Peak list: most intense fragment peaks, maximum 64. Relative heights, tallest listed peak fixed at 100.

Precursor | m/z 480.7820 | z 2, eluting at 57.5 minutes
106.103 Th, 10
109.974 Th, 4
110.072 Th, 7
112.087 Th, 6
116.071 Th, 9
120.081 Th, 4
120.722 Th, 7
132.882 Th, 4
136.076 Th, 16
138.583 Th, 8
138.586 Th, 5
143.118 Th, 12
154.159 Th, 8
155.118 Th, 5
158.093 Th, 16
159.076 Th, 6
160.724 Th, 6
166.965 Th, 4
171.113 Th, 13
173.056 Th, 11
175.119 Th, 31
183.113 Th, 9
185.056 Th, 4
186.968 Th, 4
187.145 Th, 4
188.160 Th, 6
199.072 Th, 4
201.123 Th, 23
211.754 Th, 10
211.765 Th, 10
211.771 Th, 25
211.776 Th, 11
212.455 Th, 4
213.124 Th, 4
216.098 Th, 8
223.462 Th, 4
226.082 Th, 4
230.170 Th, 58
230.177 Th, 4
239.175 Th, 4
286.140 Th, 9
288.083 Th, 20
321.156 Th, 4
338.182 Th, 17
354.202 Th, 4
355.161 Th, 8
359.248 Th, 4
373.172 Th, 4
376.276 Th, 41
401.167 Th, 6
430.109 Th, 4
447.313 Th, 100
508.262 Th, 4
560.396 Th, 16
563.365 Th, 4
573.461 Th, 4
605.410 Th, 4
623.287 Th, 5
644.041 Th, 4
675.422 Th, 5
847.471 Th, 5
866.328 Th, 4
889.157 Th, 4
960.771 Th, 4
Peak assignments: {"y1 +K(tmt)": 376.276, "y2 +A": 447.313, "y3 +I": 560.396, "y4 +D": 675.422, "y6 +GD": 847.471, "b2 +IG": 171.113, "b3 +D": 286.140, "b4 +D": 401.167, "y1-NH3": 359.248, "a2": 143.118, "a4": 373.172, "int. GDD": 288.083, "whole tag": 230.170}
ID: IGDDIAK(tmt)
Est. probability: 99%
Intensity explained: 43%; Bond coverage: 6 of 6; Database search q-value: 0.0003; Species: Drosophila melanogaster; Observed mass: 959.549 Da

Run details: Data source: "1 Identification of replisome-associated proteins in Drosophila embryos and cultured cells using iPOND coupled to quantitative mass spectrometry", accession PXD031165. The material is from Drosophila melanogaster. Recorded for this sample: material: whole embryos; time: 3-5 h after egg laying (post-MZT); extract: iPOND streptavidin pull-down of EdU-labelled nascent chromatin; multiplexed conditions: EdU pulse and thymidine chase replicates. Protease: trypsin. The spectra were recorded with HCD fragmentation.